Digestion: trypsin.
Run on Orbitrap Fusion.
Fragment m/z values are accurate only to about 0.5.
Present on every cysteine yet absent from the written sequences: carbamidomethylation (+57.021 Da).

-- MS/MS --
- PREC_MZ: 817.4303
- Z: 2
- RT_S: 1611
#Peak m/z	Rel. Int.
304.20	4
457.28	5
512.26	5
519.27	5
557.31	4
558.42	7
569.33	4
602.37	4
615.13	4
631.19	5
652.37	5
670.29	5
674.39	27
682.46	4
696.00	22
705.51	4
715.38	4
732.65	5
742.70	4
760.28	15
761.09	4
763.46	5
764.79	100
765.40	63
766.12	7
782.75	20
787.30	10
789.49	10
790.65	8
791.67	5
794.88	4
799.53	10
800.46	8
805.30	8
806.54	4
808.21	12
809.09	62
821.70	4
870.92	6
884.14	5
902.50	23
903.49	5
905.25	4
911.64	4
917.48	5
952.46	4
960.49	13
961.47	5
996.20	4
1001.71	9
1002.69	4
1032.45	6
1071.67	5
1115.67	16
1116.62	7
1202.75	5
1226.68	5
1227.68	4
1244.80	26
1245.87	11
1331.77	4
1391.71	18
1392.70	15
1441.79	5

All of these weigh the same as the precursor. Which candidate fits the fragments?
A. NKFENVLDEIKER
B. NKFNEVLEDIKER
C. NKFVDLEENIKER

A, which is NKFENVLDEIKER. How many b and y ions does each candidate match? 15 for A, 10 for B and 7 for C.

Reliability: 0.99
Assigned peaks:
m/z 304.20: y2
m/z 674.39: y5
m/z 789.49: y6
m/z 902.50: y7
m/z 1001.71: y8
m/z 1115.67: y9
m/z 558.42: y9^2
m/z 1244.80: y10
m/z 1391.71: y11
m/z 760.28: y12^2
m/z 519.27: b4
m/z 960.49: b8
m/z 1202.75: b10
m/z 1226.68: y10-18
m/z 715.38: b6-17
m/z 1071.67: b9-18
m/z 1441.79: b12-18
m/z 808.21: precursor-18^2
m/z 903.49: y7 iso1
m/z 961.47: b8 iso1
m/z 1002.69: y8 iso1
m/z 1116.62: y9 iso1
m/z 1245.87: y10 iso1
m/z 1392.70: y11 iso1